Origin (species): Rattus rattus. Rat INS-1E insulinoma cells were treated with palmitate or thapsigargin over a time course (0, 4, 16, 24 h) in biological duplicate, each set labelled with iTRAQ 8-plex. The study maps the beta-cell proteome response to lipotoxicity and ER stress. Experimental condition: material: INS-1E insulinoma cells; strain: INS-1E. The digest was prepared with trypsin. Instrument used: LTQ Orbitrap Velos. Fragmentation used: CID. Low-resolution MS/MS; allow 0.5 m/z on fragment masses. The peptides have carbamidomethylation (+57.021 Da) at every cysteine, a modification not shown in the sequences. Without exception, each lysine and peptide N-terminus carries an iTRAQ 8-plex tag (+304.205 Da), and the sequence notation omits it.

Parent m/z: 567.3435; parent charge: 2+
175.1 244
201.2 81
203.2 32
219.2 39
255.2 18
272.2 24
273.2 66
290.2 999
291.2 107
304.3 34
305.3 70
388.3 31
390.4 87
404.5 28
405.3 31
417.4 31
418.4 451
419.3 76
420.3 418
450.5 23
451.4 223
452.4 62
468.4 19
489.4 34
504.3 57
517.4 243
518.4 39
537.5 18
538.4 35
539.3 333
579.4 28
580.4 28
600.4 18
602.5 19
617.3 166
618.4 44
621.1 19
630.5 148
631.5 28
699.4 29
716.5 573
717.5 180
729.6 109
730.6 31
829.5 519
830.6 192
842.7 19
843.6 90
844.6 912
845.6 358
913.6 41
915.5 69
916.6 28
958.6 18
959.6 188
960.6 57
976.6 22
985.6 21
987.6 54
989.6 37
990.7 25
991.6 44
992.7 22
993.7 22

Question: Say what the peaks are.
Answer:
175.1  y1
272.2  y2-H2O
273.2  y2-NH3
290.2  y2
390.4  a1
405.3  y3
418.4  b1
419.3  b1 13C
489.4  a2
504.3  y4
517.4  b2
518.4  b2 13C
602.5  a3
617.3  y5
618.4  y5 13C
630.5  b3
631.5  b3 13C
699.4  y6-NH3
716.5  y6
717.5  y6 13C
729.6  b4
730.6  b4 13C
844.6  b5
845.6  b5 13C
959.6  b6
960.6  b6 13C

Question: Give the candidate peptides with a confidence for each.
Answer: {"IVLVDDR": "98%"}

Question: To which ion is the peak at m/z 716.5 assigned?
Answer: m/z 716.5, ion y6, the last 6 residues (VLVDDR), charge 1+.

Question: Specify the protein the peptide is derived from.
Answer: Phosphoribosylformylglycinamidine synthase (Pfas, D4AB17, Rattus norvegicus), residues 598 to 604.

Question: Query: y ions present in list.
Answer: y1, y2, y3, y4, y5 and y6.

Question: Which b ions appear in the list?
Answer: b1, b2, b3, b4, b5 and b6.